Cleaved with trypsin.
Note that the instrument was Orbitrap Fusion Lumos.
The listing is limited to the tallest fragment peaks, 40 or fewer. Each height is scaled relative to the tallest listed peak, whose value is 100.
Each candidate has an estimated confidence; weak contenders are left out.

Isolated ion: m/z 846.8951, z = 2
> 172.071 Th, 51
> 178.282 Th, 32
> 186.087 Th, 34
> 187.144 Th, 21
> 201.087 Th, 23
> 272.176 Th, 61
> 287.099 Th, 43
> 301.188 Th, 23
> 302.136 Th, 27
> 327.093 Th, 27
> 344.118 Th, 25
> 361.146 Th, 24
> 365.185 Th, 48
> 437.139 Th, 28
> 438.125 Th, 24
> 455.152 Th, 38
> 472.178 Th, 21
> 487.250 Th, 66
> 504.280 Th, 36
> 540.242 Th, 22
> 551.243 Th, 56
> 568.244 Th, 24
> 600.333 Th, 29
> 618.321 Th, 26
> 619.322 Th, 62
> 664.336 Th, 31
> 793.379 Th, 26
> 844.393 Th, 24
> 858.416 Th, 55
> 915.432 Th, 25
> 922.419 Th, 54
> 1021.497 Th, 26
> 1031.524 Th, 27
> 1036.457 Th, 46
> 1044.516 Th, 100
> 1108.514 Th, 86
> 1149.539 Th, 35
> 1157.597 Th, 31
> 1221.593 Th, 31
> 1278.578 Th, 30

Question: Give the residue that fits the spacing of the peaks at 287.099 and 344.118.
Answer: A residue mass of 57.021, that of glycine (G), matches the observed gap of 57.019.

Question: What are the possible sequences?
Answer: {"NGDGQISVEELGEAM(+15.99)K": "very strong"}

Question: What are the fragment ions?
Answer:
172.071: b2
287.099: b3
301.188: y3-CH4SO
327.093: b4-NH3
344.118: b4
365.185: y3
455.152: b5-NH3
472.178: b5
487.250: y5-CH4SO
551.243: y5
568.244: b6-NH3
600.333: y6-CH4SO
664.336: y6
793.379: y7
858.416: y8-CH4SO
922.419: y8
1021.497: y9
1044.516: y10-CH4SO
1108.514: y10
1157.597: y11-CH4SO
1221.593: y11

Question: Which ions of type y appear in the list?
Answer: y3, y5, y6, y7, y8, y9, y10 and y11.